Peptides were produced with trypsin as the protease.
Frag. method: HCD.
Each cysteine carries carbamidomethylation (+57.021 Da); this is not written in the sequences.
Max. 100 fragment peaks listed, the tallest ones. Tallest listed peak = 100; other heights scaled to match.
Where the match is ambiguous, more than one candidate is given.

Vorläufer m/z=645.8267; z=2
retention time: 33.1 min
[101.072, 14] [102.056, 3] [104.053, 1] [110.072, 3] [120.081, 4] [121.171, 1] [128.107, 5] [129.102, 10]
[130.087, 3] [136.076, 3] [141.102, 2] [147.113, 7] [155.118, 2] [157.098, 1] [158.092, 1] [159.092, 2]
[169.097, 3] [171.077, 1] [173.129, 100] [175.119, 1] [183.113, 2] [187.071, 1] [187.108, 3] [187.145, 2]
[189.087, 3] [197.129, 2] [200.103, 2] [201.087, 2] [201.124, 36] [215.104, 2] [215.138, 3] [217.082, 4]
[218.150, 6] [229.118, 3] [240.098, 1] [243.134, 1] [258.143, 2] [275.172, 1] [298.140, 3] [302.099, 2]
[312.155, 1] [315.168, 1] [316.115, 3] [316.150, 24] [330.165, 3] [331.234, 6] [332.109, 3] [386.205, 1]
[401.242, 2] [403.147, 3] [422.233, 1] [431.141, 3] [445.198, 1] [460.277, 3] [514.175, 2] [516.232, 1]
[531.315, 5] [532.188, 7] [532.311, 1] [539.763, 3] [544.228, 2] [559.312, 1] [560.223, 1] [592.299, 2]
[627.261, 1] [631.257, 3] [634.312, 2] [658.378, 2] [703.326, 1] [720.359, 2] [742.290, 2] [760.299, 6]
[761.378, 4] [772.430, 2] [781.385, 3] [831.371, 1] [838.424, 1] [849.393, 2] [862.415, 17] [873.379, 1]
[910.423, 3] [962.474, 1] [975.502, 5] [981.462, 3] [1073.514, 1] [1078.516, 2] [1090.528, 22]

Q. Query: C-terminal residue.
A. K, lysine.

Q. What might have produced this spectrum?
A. {"TVDITDDAEIAK": "99%"}

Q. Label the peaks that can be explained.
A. 147.113 [y1]; 218.150 [y2]; 331.234 [y3]; 460.277 [y4]; 531.315 [y5]; 862.415 [y8]; 975.502 [y9]; 1090.528 [y10]; 201.124 [b2]; 316.150 [b3]; 831.371 [b8]; 129.102 [y1-H2O]; 130.087 [y1-NH3]; 183.113 [b2-H2O]; 298.140 [b3-H2O]; 173.129 [a2]; 187.071 [int(DA)]; 187.145 [int(IT-CO)]; 189.087 [int(TD-CO)]; 197.129 [int(IT-H2O)]; 201.087 [int(AE)]; 215.138 [int(IT)]; 217.082 [int(TD)]; 229.118 [int(DI)]; 243.134 [int(EI)]; 302.099 [int(DDA)]; 316.115 [int(DAE)]; 330.165 [int(DIT)]; 332.109 [int(TDD)]; 403.147 [int(TDDA)]; 431.141 [int(DDAE)]; 102.056 [Imm-E]
Apparently also in the isolation window: DVPAEFSTAEAR (2+), giving 175.119 [y1]; 215.104 [b2]; 312.155 [b3]; 634.312 [y6]; 781.385 [y7]; 910.423 [y8]; 981.462 [y9]; 1078.516 [y10]